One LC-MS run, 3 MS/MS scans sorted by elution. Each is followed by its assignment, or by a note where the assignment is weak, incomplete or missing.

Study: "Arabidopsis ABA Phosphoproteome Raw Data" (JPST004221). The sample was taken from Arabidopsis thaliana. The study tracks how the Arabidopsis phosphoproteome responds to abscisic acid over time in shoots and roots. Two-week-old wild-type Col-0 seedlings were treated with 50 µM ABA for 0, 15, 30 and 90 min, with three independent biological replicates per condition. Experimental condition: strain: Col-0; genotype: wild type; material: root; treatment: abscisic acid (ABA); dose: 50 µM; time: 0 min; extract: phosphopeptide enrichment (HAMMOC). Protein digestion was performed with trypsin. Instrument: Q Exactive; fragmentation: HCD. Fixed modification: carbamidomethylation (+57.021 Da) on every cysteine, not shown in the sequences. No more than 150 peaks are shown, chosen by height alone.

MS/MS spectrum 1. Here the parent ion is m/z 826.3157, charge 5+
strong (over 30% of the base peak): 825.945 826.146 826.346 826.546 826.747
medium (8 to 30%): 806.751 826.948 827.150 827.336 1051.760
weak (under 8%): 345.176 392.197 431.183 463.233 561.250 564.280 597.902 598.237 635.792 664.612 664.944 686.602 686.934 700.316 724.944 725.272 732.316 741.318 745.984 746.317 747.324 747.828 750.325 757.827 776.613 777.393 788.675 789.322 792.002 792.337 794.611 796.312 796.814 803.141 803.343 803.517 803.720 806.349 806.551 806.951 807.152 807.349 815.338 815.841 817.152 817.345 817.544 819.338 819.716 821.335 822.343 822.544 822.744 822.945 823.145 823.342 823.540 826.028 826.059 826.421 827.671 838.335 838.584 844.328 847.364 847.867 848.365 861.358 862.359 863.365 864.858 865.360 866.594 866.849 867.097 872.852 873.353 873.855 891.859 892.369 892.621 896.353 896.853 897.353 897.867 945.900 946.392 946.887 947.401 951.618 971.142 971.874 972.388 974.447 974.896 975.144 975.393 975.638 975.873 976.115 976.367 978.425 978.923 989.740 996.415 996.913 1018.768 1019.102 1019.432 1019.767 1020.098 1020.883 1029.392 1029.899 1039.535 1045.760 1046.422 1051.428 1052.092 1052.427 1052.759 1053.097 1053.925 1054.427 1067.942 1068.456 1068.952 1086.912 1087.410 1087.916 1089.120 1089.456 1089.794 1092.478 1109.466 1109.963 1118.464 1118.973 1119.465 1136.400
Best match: IDLDKPEVEDDDDNDEDDS[Phospho]EDDDEAEGHDGEAGGRSK (0.90)
Monoisotopic mass: 4126.5316 Da
Peak identities:
635.792 → y13^2
700.316 → y14^2
741.318 → b13-H2O^2
750.325 → b13^2
757.827 → y15^2
806.349 → y16-H2O^2
815.338 → y16^2
815.841 → y16^2+i
864.858 → b15^2
865.360 → b15^2+i
872.852 → y17^2
873.353 → y17^2+i
873.855 → y17^2+2i
971.874 → y19-H3PO4^2
1020.883 → y19^2
1029.392 → y20-H3PO4^2
1029.899 → y20-H3PO4^2+i
1039.535 → b9
1086.912 → y21-H3PO4^2
1087.410 → y21-H3PO4^2+i
1087.916 → y21-H3PO4^2+2i

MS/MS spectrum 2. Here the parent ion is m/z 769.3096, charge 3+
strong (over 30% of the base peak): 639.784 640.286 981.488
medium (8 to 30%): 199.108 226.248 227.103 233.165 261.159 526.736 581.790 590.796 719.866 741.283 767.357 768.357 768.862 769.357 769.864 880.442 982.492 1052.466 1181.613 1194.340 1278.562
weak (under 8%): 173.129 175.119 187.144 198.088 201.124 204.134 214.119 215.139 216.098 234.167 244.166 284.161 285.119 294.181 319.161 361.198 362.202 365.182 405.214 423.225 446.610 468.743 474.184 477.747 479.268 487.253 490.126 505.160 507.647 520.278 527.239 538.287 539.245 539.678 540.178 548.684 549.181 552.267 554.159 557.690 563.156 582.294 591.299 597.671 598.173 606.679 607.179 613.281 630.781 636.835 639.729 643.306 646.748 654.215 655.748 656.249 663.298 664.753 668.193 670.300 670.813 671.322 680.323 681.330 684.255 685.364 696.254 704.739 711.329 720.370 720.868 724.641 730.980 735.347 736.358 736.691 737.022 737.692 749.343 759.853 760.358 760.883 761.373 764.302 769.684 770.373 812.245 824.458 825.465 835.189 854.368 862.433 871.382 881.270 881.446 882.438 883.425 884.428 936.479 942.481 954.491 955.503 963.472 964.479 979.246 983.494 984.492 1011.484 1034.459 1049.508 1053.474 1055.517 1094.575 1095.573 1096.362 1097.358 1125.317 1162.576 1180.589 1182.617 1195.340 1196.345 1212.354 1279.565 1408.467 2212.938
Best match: NS[Phospho]TSS[Phospho]ESGSQSITLSQEEFK (0.25) / NS[Phospho]TS[Phospho]SESGSQSITLSQEEFK (0.20) / NSTS[Phospho]S[Phospho]ESGSQSITLSQEEFK (0.10) / NS[Phospho]TSSES[Phospho]GSQSITLSQEEFK (0.10) / none of these (0.35)
These differ only in where the modification sits.
Peak identities for the leading candidate:
285.119 → b3-H3PO4
294.181 → y2
405.214 → y3-H2O
423.225 → y3
474.184 → internal SQEE
552.267 → y4
663.298 → y5-NH3
668.193 → b6-H3PO4
680.323 → y5
681.330 → y5+i
749.343 → y6-H2O
767.357 → y6
768.357 → y6+i
812.245 → b8-H3PO4
835.189 → b7-H2O
862.433 → y7-H2O
880.442 → y7
881.446 → y7+i
963.472 → y8-H2O
979.246 → b9-H2O
981.488 → y8
982.492 → y8+i
983.494 → y8+2i
984.492 → y8+3i
1094.575 → y9
1095.573 → y9+i
1125.317 → b10
1181.613 → y10
1182.617 → y10+i
1194.340 → b11-H2O
1195.340 → b11-H2O+i
1196.345 → b11-H2O+2i
1212.354 → b11
1408.467 → b13-H2O

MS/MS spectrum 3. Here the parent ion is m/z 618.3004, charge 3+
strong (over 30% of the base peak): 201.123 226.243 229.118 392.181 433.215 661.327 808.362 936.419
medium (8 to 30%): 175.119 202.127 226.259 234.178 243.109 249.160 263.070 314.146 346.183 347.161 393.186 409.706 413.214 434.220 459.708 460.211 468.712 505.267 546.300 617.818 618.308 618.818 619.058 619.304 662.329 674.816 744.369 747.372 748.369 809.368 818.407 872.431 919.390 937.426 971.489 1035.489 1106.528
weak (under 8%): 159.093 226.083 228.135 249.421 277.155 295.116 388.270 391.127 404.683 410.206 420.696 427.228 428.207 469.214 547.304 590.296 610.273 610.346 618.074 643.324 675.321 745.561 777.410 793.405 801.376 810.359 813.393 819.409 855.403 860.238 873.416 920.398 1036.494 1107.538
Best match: DLYINQAVQM[Oxidation]DISGNR (0.99)
Monoisotopic mass: 1851.8785 Da
Peak identities:
175.119 → y1
201.123 → a2
202.127 → a2+i
228.135 → internal IN
229.118 → b2
243.109 → internal NQ
249.160 → internal LY-CO
263.070 → internal M[Oxidation]D
277.155 → internal LY
314.146 → internal NQA
346.183 → y3
391.127 → internal QM[Oxidation]D
392.181 → b3
393.186 → b3+i
404.683 → y7^2
413.214 → internal NQAV
427.228 → internal INQA
433.215 → y4
434.220 → y4+i
459.708 → y8-H2O^2
460.211 → y8-H2O^2+i
468.712 → y8^2
469.214 → y8^2+i
505.267 → b4
546.300 → y5
547.304 → y5+i
661.327 → y6
662.329 → y6+i
674.816 → y12^2
675.321 → y12^2+i
744.369 → y7-CH4SO
747.372 → b6
748.369 → b6+i
801.376 → b7-NH3
808.362 → y7
809.368 → y7+i
818.407 → b7
819.409 → b7+i
919.390 → y8-NH3
920.398 → y8-NH3+i
936.419 → y8
937.426 → y8+i
971.489 → y9-CH4SO
1035.489 → y9
1036.494 → y9+i
1106.528 → y10
1107.538 → y10+i